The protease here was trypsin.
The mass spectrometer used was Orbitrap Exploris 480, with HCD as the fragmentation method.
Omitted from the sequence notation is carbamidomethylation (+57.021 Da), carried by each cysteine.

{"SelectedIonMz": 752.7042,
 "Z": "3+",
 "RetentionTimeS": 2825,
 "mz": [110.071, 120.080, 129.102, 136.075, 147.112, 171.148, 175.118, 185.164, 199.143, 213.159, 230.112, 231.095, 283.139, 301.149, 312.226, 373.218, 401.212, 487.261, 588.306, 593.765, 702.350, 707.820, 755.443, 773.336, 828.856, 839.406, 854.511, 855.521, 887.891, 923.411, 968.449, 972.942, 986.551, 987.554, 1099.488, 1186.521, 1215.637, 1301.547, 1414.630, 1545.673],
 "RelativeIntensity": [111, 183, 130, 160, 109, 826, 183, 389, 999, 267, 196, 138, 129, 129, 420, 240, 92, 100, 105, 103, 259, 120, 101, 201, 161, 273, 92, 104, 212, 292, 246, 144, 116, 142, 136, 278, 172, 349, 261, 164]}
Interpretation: VVIVATQMLDSMEHNTNPTR, high
Mods: none | Chemical formula: C94H158N28O32S2 | Monoisotopic mass: 2255.1038 Da | Bonds covered: 16 of 19 | Measured neutral mass: 2255.091 Da | Residues the ladder does not order: T6-Q7, P18-T19
Matched peaks:
110.071: immonium H
171.148: a2
175.118: y1
185.164: internal VI-CO
199.143: b2
213.159: internal VI
230.112: internal TQ
283.139: internal ATQ-H2O
301.149: internal ATQ
312.226: b3
373.218: y3
487.261: y4
588.306: y5
593.765: y10^2
702.350: y6
707.820: y12^2
773.336: y13^2
828.856: y14-NH3^2
839.406: y7
887.891: y15^2
923.411: y16^2
968.449: y8
972.942: y17^2
1099.488: y9
1186.521: y10
1301.547: y11
1414.630: y12
1545.673: y13